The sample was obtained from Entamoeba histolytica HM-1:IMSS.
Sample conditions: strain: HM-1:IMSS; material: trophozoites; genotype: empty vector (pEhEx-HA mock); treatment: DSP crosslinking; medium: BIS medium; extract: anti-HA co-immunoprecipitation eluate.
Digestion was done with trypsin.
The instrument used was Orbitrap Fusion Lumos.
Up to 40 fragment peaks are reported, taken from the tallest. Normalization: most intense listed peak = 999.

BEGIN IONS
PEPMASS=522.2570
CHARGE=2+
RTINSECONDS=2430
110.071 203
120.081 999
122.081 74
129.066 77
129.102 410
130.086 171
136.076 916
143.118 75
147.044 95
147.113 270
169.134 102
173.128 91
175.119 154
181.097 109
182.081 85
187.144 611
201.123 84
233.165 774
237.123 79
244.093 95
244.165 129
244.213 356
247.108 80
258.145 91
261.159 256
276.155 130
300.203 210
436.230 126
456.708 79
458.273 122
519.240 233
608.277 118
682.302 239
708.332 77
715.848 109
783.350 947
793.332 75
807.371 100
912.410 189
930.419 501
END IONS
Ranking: {"IFTYNEEK": "99%"}
PTMs: none
Formula: C48H70N10O16
Theoretical neutral mass: 1042.4971 Da
Share of listed intensity explained: 65%
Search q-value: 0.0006
Protein's organism: Entamoeba histolytica
Residues the ladder does not order: N5-E6
Assignments:
147.113: y1 +K
276.155: y2 +E
519.240: y4 +NE
682.302: y5 +Y
783.350: y6 +T
930.419: y7 +F
261.159: b2 +IF
129.102: y1-H2O
130.086: y1-NH3
258.145: y2-H2O
912.410: y7-H2O
456.708: y7-H2O++
233.165: a2
244.093: internal NE
120.081: imm(F)
136.076: imm(Y)